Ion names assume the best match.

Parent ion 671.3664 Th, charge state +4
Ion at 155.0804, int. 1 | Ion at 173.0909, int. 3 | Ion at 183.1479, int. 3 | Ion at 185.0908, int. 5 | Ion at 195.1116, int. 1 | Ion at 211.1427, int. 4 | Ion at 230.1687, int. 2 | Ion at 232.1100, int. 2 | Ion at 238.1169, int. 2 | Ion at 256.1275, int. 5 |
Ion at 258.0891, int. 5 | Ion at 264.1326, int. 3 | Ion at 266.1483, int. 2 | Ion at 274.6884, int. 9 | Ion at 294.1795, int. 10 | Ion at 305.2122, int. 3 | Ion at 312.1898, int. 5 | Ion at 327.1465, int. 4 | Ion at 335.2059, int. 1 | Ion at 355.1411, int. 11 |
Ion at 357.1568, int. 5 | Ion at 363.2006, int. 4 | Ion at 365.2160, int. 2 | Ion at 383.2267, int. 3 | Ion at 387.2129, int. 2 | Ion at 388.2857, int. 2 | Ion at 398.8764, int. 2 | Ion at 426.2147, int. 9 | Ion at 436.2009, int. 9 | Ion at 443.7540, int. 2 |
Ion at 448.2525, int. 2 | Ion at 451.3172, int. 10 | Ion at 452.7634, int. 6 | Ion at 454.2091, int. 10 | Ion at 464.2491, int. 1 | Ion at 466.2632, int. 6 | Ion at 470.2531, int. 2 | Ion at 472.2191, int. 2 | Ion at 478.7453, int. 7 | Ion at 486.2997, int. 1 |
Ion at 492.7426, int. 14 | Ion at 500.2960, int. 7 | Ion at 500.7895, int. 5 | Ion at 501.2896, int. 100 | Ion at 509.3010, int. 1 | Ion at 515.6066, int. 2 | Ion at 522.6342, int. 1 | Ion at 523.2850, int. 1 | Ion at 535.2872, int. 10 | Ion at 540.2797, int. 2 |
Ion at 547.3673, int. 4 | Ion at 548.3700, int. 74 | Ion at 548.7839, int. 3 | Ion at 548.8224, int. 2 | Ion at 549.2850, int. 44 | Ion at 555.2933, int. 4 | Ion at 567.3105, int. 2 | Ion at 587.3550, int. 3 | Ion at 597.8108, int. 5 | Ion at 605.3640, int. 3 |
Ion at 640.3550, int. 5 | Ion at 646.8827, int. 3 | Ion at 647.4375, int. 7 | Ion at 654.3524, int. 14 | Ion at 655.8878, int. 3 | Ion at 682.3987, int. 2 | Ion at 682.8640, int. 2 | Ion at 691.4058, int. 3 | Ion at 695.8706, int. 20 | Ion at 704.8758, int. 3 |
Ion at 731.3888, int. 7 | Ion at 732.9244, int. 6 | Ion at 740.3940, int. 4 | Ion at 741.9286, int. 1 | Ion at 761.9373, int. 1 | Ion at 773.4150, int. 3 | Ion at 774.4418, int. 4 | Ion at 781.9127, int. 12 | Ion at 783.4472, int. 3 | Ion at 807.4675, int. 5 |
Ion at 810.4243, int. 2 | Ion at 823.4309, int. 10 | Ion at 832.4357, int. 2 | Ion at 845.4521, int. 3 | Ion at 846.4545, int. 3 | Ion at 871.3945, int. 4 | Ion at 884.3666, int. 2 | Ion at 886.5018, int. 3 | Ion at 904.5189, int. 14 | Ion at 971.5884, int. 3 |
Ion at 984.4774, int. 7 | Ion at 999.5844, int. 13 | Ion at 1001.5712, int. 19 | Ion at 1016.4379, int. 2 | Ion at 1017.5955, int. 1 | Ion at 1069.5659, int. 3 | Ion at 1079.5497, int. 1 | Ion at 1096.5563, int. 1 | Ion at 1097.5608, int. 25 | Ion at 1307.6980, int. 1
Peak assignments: {"int(TA-18)": 155.0804, "int(TA)": 173.0909, "int(IP-28)": 183.1479, "int(PP)": 195.1116, "int(IP)": 211.1427, "int(PC[Carbamidomethyl])": 258.0891, "y2^2": 274.6884, "b3-98^2": 294.1795, "tag ion": 305.2122, "int(PLT)": 312.1898, "int(PPC[Carbamidomethyl])": 355.1411, "int(PC[Carbamidomethyl]V)": 357.1568, "int(PLTA)": 383.2267, "b5-98^2": 387.2129, "b5^2": 436.2009, "b6-98^2": 443.7540, "y1": 451.3172, "y5^2": 452.7634, "int(PPC[Carbamidomethyl]V)": 454.2091, "b6^2": 492.7426, "b7-98^2": 500.2960, "y6^2": 501.2896, "b7-18^2": 540.2797, "y2": 548.3700, "b8-98^2": 548.8224, "b7^2": 549.2850, "b3-98": 587.3550, "b8^2": 597.8108, "b9-98^2": 605.3640, "y3": 647.4375, "b9^2": 654.3524, "b10-98^2": 655.8878, "b11-98^2": 691.4058, "b10-18^2": 695.8706, "b10^2": 704.8758, "b11-18^2": 731.3888, "b11^2": 740.3940, "b12-98^2": 741.9286, "b5-98": 773.4150, "b12-18^2": 781.9127, "y4": 807.4675, "b13-18^2": 832.4357, "b5": 871.3945, "b6-98": 886.5018, "y5": 904.5189, "b6": 984.4774, "b7-98": 999.5844, "y6": 1001.5712, "a7": 1069.5659, "b7-18": 1079.5497, "b7": 1097.5608, "b9": 1307.6980}
Rank 1: [TMTpro]-RGS[Phospho]ADIIPLTATTPPC[Carbamidomethyl]VPK[TMTpro]
Match confidence: 0.98
Mods: a TMTpro tag on the N-terminus, phosphorylation on S3, carbamidomethylation on C16 and a TMTpro tag on K19
Chemical formula: C103[13C]14H199N26[15N]4O36PS
Monoisotopic mass: 2681.4473 Da
Intensity explained: 77%
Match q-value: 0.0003
Order taken from the database: R1-D5

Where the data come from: Conditions of this sample: fraction: 6. The peptides result from digestion with trypsin. MS2 fragmentation method: HCD.